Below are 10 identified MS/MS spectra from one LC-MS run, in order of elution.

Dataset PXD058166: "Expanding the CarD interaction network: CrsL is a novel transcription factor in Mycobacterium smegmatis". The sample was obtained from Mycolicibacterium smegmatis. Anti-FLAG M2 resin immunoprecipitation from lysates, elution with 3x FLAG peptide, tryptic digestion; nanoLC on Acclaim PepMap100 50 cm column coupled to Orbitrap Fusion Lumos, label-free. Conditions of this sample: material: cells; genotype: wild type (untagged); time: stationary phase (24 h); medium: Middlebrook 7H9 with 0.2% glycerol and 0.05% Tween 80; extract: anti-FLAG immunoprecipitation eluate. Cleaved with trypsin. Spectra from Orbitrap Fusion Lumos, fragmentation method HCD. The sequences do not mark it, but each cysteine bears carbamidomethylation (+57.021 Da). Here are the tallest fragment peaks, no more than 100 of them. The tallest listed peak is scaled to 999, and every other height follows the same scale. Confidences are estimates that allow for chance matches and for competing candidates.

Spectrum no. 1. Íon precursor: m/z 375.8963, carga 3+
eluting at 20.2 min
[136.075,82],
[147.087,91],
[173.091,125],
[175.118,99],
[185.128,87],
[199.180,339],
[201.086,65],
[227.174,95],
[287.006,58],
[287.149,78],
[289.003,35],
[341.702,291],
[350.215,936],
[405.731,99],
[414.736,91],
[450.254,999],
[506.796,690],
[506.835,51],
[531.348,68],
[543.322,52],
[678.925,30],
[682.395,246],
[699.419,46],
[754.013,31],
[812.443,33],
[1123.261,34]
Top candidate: ILAEPLRTGR
Confidence: 99%
Next best: none
Modifications: none; Formula: C49H88N16O14; From protein: RemO protein (MSMEG_4962, A0R226)
Labelled peaks: 175.12: y1 | 699.42: y6 | 350.22: y6^2 | 414.74: y7^2 | 450.25: y8^2 | 506.80: y9^2 | 227.17: b2 | 682.40: y6-NH3 | 341.70: y6-NH3^2 | 405.73: y7-H2O^2 | 199.18: a2 | 173.09: internal AE-CO | 185.13: internal LA | 201.09: internal AE

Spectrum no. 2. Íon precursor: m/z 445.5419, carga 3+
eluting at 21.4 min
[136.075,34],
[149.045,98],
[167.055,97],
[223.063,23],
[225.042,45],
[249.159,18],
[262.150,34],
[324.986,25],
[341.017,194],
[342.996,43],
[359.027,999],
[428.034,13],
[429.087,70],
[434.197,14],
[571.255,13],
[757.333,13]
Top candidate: LYTAEWHGDSR
Confidence: 90%
Next best: none
Modifications: none; Formula: C59H83N17O19; From protein: Amidohydrolase 2 (MSMEI_1931, I7FZ73)
Labelled peaks: 262.15: y2 | 434.20: y4 | 571.26: y5 | 757.33: y6 | 249.16: a2 | 136.08: imm. Y

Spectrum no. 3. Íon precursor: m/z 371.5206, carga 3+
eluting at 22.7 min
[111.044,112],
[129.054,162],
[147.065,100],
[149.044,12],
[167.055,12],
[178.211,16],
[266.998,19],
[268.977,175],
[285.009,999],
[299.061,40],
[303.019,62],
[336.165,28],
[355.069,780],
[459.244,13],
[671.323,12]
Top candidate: NVEVPDHFR
Confidence: 90%
Next best: none
Modifications: none; Formula: C49H73N15O15; From protein: Ribosome hibernation promoting factor (hpf, A0QTK6)
Labelled peaks: 459.24: y3 | 671.32: y5 | 336.17: y5^2

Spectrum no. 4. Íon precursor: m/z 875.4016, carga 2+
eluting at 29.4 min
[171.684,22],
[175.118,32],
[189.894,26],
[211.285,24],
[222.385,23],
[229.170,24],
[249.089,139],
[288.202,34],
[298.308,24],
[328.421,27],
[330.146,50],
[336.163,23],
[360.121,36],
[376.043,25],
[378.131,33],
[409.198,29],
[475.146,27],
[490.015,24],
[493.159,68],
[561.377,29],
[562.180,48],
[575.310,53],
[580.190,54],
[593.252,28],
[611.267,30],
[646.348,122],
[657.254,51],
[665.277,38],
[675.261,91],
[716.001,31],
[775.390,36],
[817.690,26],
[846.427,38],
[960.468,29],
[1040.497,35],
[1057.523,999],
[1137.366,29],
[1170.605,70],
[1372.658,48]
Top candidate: M[Oxidation]TEDSLPNAEAGTEIR
Confidence: 99%
Next best: none
Modifications: oxidation on M1; Formula: C70H116N20O30S; From protein: Integral membrane protein (MSMEG_4209, A0QZZ8)
Labelled peaks: 175.12: y1 | 288.20: y2 | 575.31: y5 | 646.35: y6 | 775.39: y7 | 846.43: y8 | 960.47: y9 | 1057.52: y10 | 1170.61: y11 | 1372.66: y13 | 249.09: b2 | 378.13: b3 | 493.16: b4 | 580.19: b5 | 1040.50: y10-NH3 | 360.12: b3-H2O | 475.15: b4-H2O | 562.18: b5-H2O | 675.26: b6-H2O

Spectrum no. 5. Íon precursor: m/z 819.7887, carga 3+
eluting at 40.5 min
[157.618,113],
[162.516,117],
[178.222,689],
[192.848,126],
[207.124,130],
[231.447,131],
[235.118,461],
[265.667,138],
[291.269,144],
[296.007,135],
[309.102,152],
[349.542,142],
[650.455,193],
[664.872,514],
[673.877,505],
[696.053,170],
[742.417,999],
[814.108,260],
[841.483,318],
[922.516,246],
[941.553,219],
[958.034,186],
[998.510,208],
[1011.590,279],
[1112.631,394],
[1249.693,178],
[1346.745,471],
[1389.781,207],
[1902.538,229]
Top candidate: [Acetyl]-STPSKAPTVSIPHTAVVPAAGLGTR
Confidence: 90%
Next best: none
Modifications: acetylation on the N-terminus; Formula: C108H181N31O34; From protein: UTP--glucose-1-phosphate uridylyltransferase (galU, I7G7R7)
Labelled peaks: 742.42: y8 | 841.48: y9 | 1011.59: y11 | 1112.63: y12 | 1249.69: y13 | 1346.75: y14 | 673.88: y14^2 | 922.52: y19^2 | 958.03: y20^2 | 998.51: b10 | 664.87: y14-H2O^2 | 814.11: prec-NH3^3 | 207.12: internal PH-CO | 235.12: internal PH

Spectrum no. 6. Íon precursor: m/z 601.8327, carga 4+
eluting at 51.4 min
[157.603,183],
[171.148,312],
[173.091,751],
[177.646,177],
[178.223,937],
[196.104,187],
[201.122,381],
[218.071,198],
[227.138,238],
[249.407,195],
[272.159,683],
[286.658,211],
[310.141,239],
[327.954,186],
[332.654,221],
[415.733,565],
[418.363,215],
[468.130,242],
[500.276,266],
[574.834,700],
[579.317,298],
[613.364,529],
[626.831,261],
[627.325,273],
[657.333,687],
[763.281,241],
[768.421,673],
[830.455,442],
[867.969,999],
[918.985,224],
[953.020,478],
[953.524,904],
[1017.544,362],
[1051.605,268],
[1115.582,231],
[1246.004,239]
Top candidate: TAVVEGLAQAIVHGEVPETLKDK
Confidence: 90%
Next best: none
Modifications: none; Formula: C106H178N28O35; From protein: ATP-dependent Clp protease ATP-binding subunit ClpC1 (clpC1, A0R574)
Labelled peaks: 830.46: y7 | 415.73: y7^2 | 1115.58: y10 | 626.83: y11^2 | 768.42: y14^2 | 867.97: y16^2 | 953.02: y18^2 | 1017.54: y19^2 | 173.09: b2 | 272.16: b3 | 953.52: y18^2 iso1

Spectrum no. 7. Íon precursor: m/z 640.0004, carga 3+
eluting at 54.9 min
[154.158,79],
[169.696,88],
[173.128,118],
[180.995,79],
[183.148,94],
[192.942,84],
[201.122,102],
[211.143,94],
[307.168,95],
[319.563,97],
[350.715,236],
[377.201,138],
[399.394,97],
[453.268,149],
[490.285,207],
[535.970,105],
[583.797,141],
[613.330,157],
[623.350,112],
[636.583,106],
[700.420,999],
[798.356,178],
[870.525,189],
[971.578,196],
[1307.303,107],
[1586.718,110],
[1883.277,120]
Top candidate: LSDELGGGSMTGLPIIETK
Confidence: 90%
Next best: none
Modifications: none; Formula: C82H140N20O30S; From protein: ATP synthase subunit alpha (atpA, A0R202)
Labelled peaks: 377.20: y3 | 490.29: y4 | 700.42: y6 | 350.72: y6^2 | 870.53: y8 | 971.58: y9 | 201.12: b2 | 798.36: b9-H2O | 173.13: a2 | 183.15: internal LP-CO | 211.14: internal LP | 453.27: internal PIIE

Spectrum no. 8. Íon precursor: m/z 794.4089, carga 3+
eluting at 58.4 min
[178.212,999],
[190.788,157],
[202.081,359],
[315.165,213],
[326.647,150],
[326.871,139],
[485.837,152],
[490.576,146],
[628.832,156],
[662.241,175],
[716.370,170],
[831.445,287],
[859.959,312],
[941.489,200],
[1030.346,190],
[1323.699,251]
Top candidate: SNLANYGPAGIGDIDITKVGFMK
Confidence: 90%
Next best: none
Modifications: none; Formula: C106H169N27O33S; From protein: Bacterial extracellular solute-binding protein, family protein 5 (MSMEG_4999, A0R261)
Labelled peaks: 1323.70: y12 | 831.45: y16^2 | 859.96: y17^2 | 941.49: y18^2 | 202.08: b2 | 315.17: b3

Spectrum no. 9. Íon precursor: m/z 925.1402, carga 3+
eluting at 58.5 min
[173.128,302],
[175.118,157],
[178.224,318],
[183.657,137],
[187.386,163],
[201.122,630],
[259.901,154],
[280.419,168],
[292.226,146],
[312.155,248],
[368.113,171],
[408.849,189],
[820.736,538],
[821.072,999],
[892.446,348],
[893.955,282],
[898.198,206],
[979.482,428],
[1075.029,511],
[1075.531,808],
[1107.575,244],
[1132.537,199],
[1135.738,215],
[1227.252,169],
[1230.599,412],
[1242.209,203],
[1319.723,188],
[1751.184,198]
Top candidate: TVIPVDPSGDGGLMDIVKSPTYIQDR
Confidence: 90%
Next best: none
Modifications: none; Formula: C121H197N31O41S
Labelled peaks: 175.12: y1 | 892.45: y7 | 979.48: y8 | 1107.58: y9 | 1319.72: y11 | 1075.03: y20^2 | 1132.54: y21^2 | 1230.60: y23^2 | 820.74: y23^3 | 201.12: b2 | 173.13: a2 | 312.16: internal PVD | 821.07: y23^3 iso1 | 1075.53: y20^2 iso1

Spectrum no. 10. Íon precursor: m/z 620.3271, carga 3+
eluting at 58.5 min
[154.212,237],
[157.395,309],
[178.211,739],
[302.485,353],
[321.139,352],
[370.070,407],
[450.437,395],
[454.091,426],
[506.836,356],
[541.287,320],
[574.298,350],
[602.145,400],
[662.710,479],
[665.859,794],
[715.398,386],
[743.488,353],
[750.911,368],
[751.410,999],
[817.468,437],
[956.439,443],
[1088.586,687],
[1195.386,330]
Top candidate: GATEAVEIAEAVNGMLKR
Confidence: 90%
Next best: none
Modifications: none; Formula: C78H135N23O27S; From protein: histidine kinase (MSMEG_5663, A0R408)
Labelled peaks: 817.47: y7 | 1088.59: y10 | 665.86: y12^2 | 715.40: y13^2 | 750.91: y14^2